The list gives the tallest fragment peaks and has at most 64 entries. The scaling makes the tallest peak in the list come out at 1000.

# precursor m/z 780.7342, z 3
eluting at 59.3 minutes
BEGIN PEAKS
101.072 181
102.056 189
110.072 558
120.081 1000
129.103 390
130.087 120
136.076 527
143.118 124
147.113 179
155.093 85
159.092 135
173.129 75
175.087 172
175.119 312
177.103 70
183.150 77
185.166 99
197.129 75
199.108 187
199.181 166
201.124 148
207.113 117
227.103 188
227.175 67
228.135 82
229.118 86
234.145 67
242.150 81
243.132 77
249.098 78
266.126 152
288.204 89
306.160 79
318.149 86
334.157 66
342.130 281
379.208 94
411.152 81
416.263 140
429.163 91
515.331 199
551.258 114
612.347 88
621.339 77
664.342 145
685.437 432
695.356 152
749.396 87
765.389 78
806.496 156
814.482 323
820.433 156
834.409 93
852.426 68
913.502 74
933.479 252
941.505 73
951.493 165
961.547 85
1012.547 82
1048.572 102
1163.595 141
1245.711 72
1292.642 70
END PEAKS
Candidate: LDANHITSVPEDSFEGLVQLR (prob. 99%)
Modifications: none; Calculated monoisotopic mass: 2339.1757 Da; Error: +2.1 ppm; Bond coverage: 15 of 20; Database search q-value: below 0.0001; Observed mass: 2339.181 Da
Ion assignments:
- Imm-Q, 101.072
- Imm-E, 102.056
- Imm-H, 110.072
- Imm-F, 120.081
- y(1), 175.119
- internal VP, 197.129
- internal PE-CO, 199.108
- a(2), 201.124
- internal PE, 227.103
- internal VQ, 228.135
- b(2), 229.118
- internal QL, 242.150
- y(2), 288.204
- internal PED, 342.130
- y(3), 416.263
- internal PEDS, 429.163
- y(4), 515.331
- b(5), 551.258
- b(6), 664.342
- y(6), 685.437
- y(12)^2, 695.356
- b(7), 765.389
- y(7), 814.482
- b(8)-H2O, 834.409
- b(8), 852.426
- b(9)-H2O, 933.479
- b(9), 951.493
- y(8), 961.547
- y(9), 1048.572
- y(11), 1292.642

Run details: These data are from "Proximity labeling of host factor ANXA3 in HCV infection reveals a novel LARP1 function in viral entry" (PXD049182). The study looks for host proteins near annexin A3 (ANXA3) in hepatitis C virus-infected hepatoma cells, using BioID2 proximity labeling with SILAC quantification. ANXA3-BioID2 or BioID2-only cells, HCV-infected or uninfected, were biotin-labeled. The sample: organism: Homo sapiens; hepatitis C virus; strain: Huh7.5; material: cell lysate streptavidin pull-down; extract: biotinylated proteins, streptavidin enrichment, in-gel trypsin digest. Peptides were produced with trypsin as the protease. Instrument: Q Exactive, HCD.